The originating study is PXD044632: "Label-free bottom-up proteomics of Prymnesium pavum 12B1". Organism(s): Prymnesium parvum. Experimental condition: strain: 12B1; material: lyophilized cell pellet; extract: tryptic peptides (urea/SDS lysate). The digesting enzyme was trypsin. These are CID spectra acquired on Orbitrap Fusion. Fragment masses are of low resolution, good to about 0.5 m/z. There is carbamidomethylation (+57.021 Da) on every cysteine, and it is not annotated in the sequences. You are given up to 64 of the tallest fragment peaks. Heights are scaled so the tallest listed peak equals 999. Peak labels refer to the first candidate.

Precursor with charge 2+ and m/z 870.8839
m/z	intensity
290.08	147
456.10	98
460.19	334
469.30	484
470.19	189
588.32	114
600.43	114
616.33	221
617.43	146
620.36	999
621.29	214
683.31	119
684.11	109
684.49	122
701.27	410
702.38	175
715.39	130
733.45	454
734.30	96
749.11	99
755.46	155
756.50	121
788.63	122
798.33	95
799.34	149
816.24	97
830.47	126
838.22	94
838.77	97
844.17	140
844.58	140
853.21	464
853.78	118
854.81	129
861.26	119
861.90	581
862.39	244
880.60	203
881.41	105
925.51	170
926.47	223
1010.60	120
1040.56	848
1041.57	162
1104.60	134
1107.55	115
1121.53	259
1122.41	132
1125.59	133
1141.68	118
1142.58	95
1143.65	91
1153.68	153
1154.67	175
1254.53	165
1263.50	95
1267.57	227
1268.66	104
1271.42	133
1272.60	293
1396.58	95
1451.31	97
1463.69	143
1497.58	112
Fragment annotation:
290.08 y2
456.10 b4-H2O
460.19 y4
588.32 b5
620.36 y5
621.29 y5 M+1
683.31 b6-H2O
684.49 b6-NH3
701.27 b6
702.38 b6 M+1
715.39 y6-H2O
733.45 y6
734.30 y6 M+1
861.26 b7
861.90 p-H2O++
880.60 y7
881.41 y7 M+1
1040.56 y8
1041.57 y8 M+1
1104.60 b9-NH3
1121.53 b9
1122.41 b9 M+1
1153.68 y9
1263.50 b10-H2O
1267.57 y10
1268.66 y10 M+1
1396.58 y11
1497.58 y12
Sequences that fit:
* DQTENLCFICGIDR [high]
Calculated mass: 1739.7607 Da; Explained intensity: 54%; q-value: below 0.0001; Precursor neutral mass: 1739.753 Da; Order not fixed by the main ion series: D1-Q2, G11-I12, D13-R14